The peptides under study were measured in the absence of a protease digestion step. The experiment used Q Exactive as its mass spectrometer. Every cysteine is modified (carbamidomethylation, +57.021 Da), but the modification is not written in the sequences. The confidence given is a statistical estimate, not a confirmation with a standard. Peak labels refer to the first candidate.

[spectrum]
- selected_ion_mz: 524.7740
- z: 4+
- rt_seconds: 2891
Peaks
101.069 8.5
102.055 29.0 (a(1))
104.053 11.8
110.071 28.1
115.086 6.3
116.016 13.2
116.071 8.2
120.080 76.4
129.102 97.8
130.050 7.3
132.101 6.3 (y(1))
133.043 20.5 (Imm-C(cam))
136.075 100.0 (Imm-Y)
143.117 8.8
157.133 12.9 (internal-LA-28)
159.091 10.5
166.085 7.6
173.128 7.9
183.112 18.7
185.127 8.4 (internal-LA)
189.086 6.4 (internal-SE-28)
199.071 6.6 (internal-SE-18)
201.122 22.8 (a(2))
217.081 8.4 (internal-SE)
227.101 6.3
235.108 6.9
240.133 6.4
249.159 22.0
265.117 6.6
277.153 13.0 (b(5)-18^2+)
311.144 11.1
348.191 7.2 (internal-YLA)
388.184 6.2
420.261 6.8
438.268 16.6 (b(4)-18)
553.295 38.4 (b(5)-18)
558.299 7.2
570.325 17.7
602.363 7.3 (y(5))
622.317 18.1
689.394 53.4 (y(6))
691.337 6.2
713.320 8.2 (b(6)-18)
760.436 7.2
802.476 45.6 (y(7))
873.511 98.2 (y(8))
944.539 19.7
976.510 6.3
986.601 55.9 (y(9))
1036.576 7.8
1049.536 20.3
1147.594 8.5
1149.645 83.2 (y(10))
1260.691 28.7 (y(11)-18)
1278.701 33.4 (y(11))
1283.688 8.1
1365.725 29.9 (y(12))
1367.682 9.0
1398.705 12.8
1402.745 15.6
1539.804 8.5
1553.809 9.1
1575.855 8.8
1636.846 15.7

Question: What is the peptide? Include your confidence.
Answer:
1. EVKVDCSEYLALSKRGEI	confident, 99%